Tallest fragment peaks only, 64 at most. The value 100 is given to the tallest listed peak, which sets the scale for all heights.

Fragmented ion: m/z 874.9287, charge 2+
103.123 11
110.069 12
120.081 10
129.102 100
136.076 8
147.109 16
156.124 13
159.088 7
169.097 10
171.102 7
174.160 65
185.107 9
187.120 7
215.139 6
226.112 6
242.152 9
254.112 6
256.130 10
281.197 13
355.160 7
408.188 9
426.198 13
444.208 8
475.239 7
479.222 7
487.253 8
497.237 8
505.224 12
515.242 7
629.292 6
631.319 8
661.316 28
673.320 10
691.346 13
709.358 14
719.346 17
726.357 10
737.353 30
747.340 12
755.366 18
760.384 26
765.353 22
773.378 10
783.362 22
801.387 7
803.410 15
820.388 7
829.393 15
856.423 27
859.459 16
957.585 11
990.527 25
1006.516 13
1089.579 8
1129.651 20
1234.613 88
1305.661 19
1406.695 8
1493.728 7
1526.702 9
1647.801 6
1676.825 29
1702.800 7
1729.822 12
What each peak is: immonium F (120.08), y(1)-H2O (129.10), b(2) (169.10), b(3) (256.13), b(5)-H2O (426.20), b(5) (444.21), int PMFV (475.24), a(6) (487.25), b(6)-H2O (497.24), y(4) (505.22), b(6) (515.24), y(6) (661.32), y(7) (760.38), y(8) (859.46), y(9) (1006.52), y(11) (1234.61), y(12) (1305.66), y(13) (1406.70), y(14) (1493.73)
Top hit: APSSTAPMFVVGVNEDK
Estimated confidence: 99%
Calculated monoisotopic mass: 1747.8451 Da; Cleavages seen: 10 of 16; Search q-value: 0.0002; Measured neutral mass: 1747.843 Da; Specificity: one end was not made by the enzyme; Residues whose order the peaks leave open: A1-P2, P7-M8, G12-V13, N14-K17

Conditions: The protease used was trypsin.